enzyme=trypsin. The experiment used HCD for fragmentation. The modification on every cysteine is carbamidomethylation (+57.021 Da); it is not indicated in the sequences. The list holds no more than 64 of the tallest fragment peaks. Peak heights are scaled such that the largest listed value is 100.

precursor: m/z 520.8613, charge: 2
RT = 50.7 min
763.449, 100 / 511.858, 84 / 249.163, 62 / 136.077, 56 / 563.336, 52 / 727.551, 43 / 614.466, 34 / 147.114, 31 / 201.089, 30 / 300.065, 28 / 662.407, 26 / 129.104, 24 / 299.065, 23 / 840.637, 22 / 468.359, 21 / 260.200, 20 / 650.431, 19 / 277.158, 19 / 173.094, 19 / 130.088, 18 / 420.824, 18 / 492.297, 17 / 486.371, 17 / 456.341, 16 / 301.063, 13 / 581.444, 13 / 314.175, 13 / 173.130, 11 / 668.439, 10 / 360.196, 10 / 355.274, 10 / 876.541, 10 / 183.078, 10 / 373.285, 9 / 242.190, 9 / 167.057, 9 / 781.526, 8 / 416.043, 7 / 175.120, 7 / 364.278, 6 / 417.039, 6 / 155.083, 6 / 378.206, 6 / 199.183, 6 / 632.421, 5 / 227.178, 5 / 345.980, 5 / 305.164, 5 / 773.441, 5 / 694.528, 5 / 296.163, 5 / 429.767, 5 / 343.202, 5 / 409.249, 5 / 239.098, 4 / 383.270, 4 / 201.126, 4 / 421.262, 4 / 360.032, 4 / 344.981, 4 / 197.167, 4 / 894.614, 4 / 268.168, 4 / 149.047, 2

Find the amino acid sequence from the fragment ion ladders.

Given a precursor m/z of 520.8613 and a charge of 2+, the neutral mass equals 1039.708 Da.

Start at 19.018 (water plus a proton) and follow the y series from the C-terminus:
y1 147.114: +128.096 = K
y2 260.200: +113.086 = L/I
y3 373.285: +113.085 = L/I
y4 486.371: +113.086 = L/I
y5 614.466: +128.095 = K
y6 727.551: +113.085 = L/I
y7 840.637: +113.086 = L/I
Last y -> MH+ (whole peptide): 200.08 = a gap consistent with A + E

b series, N-terminal end first, starting from the mass of a proton (1.007):
b2 201.089: +200.082 = a gap consistent with A + E
b3 314.175: +113.086 = L/I
b? 668.439: +354.264 = an open gap
b? 781.526: +113.087 = L/I
b? 894.614: +113.088 = L/I
From the end of the b ladder to the whole peptide (MH+, less water): 128.09 = K

Sequence with mass gaps: [200.082 Da]LLKLLLK. Each L may be isoleucine.

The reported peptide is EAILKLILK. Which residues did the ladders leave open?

200.082 = EA (calculated 200.080)
Whole peptide: calculated 1039.701 Da, measured 1039.708.

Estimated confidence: near certain
Annotated peaks:
129.10  y1-H2O
130.09  y1-NH3
147.11  y1
173.09  a2
183.08  b2-H2O
199.18  internal IL-CO
201.09  b2
227.18  internal IL
242.19  y2-H2O
260.20  y2
296.16  b3-H2O
314.18  b3
355.27  y3-H2O
364.28  y6²⁺
373.29  y3
409.25  b4-H2O
420.82  y7²⁺
456.34  y8²⁺
468.36  y4-H2O
486.37  y4
511.86  prec-H2O²⁺
614.47  y5
650.43  b6-H2O
668.44  b6
727.55  y6
781.53  b7
840.64  y7
894.61  b8